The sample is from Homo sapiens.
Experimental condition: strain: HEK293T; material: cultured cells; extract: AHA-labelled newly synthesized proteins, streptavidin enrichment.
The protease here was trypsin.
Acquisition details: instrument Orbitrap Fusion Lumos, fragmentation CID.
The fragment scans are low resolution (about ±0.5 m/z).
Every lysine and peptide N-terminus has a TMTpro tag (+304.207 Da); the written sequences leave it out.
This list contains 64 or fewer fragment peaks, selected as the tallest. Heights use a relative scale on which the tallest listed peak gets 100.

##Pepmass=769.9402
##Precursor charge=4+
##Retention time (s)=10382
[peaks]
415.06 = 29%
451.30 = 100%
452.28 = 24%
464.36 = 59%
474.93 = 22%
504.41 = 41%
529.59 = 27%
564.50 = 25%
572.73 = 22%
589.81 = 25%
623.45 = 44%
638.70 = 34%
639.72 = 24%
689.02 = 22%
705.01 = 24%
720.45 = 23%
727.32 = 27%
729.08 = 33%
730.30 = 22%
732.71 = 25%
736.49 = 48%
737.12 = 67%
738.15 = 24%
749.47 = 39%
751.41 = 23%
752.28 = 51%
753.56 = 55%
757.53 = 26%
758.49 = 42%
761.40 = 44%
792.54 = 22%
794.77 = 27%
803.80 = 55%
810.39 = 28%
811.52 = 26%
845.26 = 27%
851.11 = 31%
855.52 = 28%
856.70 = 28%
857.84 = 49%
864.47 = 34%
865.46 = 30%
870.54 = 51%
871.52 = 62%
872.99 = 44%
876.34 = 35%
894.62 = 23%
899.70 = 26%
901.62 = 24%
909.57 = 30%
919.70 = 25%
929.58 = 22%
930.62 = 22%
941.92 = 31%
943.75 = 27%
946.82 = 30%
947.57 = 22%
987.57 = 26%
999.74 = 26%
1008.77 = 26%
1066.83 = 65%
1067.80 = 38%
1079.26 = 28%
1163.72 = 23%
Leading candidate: AQIQTVIDANIFPALISILQTAEFR
Certainty: fairly confident
Mods: only the fixed ones
Error: +0.8 ppm
Bond coverage: 8 of 24
Taxon: Homo sapiens
Neutral mass: 3075.732 Da
What each peak is: 451.30 = y3 | 452.28 = y3 M+1 | 504.41 = b2 | 623.45 = y5 | 751.41 = y6 | 803.80 = y14²⁺ | 810.39 = b12²⁺ | 864.47 = y7 | 1066.83 = y19²⁺ | 1163.72 = b19²⁺